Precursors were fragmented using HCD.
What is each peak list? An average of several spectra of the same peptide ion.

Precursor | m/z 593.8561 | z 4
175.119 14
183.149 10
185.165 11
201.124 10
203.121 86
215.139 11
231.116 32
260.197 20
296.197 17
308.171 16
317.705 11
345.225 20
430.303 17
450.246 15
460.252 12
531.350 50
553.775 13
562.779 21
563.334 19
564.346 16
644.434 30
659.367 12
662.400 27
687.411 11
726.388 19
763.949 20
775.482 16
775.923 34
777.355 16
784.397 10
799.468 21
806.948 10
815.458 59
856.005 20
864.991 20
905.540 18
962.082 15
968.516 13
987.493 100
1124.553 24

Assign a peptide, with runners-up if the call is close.
AAGIHLVLATQRPSVDVITGLIK, confident

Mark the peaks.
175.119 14 n/a
183.149 10 n/a
185.165 11 n/a
201.124 10 n/a
203.121 86 n/a
215.139 11 internal-IT
231.116 32 n/a
260.197 20 y2
296.197 17 n/a
308.171 16 internal-GIH
317.705 11 n/a
345.225 20 n/a
430.303 17 y4
450.246 15 b5
460.252 12 n/a
531.350 50 y5
553.775 13 n/a
562.779 21 n/a
563.334 19 b6
564.346 16 n/a
644.434 30 y6
659.367 12 n/a
662.400 27 b7
687.411 11 y19(3+)
726.388 19 n/a
763.949 20 y14(2+)
775.482 16 b8
775.923 34 n/a
777.355 16 n/a
784.397 10 n/a
799.468 21 y15(2+)
806.948 10 b16-NH3(2+)
815.458 59 b16(2+)
856.005 20 y16(2+)
864.991 20 b17(2+)
905.540 18 y17(2+)
962.082 15 y18(2+)
968.516 13 n/a
987.493 100 n/a
1124.553 24 n/a

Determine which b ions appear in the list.
b5, b6, b7, b8, b16 and b17.

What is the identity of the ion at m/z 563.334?
m/z 563.334 is b6: the first 6 residues (AAGIHL), charge 1+.

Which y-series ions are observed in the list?
y2, y4, y5, y6, y14, y15, y16, y17, y18 and y19.

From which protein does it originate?
DNA translocase FtsK (ftsK, P46889), residues 1147 to 1169.